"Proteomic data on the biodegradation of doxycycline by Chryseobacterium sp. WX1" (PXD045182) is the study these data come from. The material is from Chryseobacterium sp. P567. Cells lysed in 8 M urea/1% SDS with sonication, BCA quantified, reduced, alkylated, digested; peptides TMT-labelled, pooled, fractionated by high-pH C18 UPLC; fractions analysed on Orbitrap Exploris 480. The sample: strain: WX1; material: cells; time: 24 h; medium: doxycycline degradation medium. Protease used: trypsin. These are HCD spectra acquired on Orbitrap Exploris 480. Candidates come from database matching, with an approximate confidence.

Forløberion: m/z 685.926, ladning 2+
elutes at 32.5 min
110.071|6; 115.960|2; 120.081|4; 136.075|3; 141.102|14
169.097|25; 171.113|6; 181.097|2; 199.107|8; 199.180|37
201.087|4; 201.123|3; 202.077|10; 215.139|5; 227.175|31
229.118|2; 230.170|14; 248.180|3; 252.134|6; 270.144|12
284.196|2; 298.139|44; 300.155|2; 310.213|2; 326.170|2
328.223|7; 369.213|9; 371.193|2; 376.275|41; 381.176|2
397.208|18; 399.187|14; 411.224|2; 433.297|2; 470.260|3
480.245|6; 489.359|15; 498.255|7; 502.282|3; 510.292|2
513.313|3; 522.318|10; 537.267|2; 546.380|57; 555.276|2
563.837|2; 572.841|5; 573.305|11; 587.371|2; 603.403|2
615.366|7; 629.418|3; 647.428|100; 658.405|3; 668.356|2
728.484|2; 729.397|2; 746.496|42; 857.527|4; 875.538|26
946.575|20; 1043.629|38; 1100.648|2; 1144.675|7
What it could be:
1) LITPAEVTGIK[TMT6plex], almost certain
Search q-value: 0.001
Protein match: Ferredoxin--NADP reductase (EU348_15390, A0A411DQ48)
Precursor neutral mass: 1369.837 Da
Labelled peaks:
* 141.102 = int(PA-CO)
* 169.097 = int(PA)
* 171.113 = int(GI)
* 181.097 = int(TP-H2O)
* 199.107 = int(TP)
* 199.180 = a2
* 201.087 = int(AE)
* 201.123 = int(VT)
* 215.139 = int(IT)
* 227.175 = b2
* 229.118 = int(EV)
* 230.170 = whole tag
* 252.134 = int(TPA-H2O)
* 270.144 = int(TPA)
* 298.139 = int(PAE)
* 300.155 = int(AEV)
* 310.213 = b3-H2O
* 328.223 = b3
* 376.275 = y1
* 397.208 = int(PAEV)
* 399.187 = int(TPAE)
* 489.359 = y2
* 498.255 = int(PAEVT)
* 513.313 = y8-H2O²⁺
* 522.318 = y8²⁺
* 546.380 = y3
* 555.276 = int(PAEVTG)
* 563.837 = y9-H2O²⁺
* 572.841 = y9²⁺
* 629.418 = y4-H2O
* 647.428 = y4
* 728.484 = y5-H2O
* 746.496 = y5
* 857.527 = y6-H2O
* 875.538 = y6
* 946.575 = y7
* 1043.629 = y8
* 1144.675 = y9